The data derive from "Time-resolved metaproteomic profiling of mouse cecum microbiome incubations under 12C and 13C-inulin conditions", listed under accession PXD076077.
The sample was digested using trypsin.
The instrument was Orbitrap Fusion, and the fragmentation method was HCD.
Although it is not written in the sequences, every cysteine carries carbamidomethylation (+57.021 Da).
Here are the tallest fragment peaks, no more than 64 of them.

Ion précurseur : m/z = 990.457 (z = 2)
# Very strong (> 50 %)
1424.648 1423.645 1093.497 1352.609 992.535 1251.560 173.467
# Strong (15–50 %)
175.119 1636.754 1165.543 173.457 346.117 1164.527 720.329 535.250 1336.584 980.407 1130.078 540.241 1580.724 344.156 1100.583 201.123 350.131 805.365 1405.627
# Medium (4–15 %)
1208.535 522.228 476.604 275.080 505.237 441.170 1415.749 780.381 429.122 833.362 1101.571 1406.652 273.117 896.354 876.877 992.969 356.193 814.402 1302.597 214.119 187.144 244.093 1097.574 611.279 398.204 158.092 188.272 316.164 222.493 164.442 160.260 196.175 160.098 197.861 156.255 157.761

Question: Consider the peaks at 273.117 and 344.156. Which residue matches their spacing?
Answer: Difference 71.039, in line with alanine (A) (residue mass 71.037).

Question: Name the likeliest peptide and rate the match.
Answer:
- ASNAGGVATSALEMSQNSER [very high, 99%]

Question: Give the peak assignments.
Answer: 1424.648 = y13 13C, 1423.645 = y13, 1093.497 = y9, 1352.609 = y12, 1251.560 = y11, 175.119 = y1, 1636.754 = y16, 1164.527 = y10, 720.329 = y6, 980.407 = y8, 540.241 = b7-NH3, 344.156 = b4, 1405.627 = y13-H2O, 505.237 = y4, 441.170 = b6-NH3, 833.362 = y7-H2O, 273.117 = b3, 214.119 = GGV internal, 611.279 = b8-NH3, 158.092 = y1-NH3

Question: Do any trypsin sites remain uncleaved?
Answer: No missed sites.

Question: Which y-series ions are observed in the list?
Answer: y1, y4, y6, y8, y9, y10, y11, y12, y13 and y16.